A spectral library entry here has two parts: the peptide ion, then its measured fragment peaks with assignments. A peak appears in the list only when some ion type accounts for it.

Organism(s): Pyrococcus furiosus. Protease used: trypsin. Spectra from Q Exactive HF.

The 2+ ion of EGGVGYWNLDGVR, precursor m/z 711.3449
136.075: 24 (immonium Y),
159.092: 16 (immonium W),
175.119: 20 (y_1),
187.071: 19 (b_2),
244.092: 42 (b_3),
325.149: 26 (b_4-H2O),
331.209: 100 (y_3),
382.171: 26 (b_5-H2O),
559.324: 12 (y_5),
673.355: 16 (y_6),
859.437: 68 (y_7),
1079.528: 84 (y_9)
Reliability: 99%

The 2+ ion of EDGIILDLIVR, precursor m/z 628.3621
175.119: 32 (y_1),
245.076: 7 (b_2),
284.090: 15 (b_3-H2O),
302.099: 44 (b_3),
342.203: 10 (int. ILD),
397.171: 14 (b_4-H2O),
415.182: 8 (b_4),
615.384: 33 (y_5),
728.465: 54 (y_6),
841.549: 100 (y_7),
1011.655: 9 (y_9)
Reliability: 90%

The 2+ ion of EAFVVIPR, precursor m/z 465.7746
175.119: 35 (y_1),
183.077: 15 (b_2-H2O),
201.088: 32 (b_2),
219.112: 60 (int. AF),
247.145: 3 (int. FV),
254.162: 3 (y_2-H2O),
255.145: 36 (y_2-NH3),
272.171: 43 (y_2),
330.143: 9 (b_3-H2O),
346.213: 5 (int. FVV),
385.255: 32 (y_3),
429.212: 3 (b_4-H2O),
484.324: 100 (y_4),
583.391: 54 (y_5),
730.460: 23 (y_6)
Reliability: 99%

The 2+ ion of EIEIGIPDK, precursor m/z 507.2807
130.086: 4 (y_1-NH3),
147.113: 15 (y_1),
213.089: 6 (int. PD),
215.139: 47 (a_2),
225.123: 12 (b_2-H2O),
243.134: 5 (b_2),
262.139: 13 (y_2),
300.155: 4 (int. EIG),
341.182: 6 (y_3-H2O),
354.165: 3 (b_3-H2O),
359.193: 100 (y_3),
529.302: 14 (y_5),
642.384: 5 (y_6),
753.417: 3 (y_7-H2O)
Reliability: 99%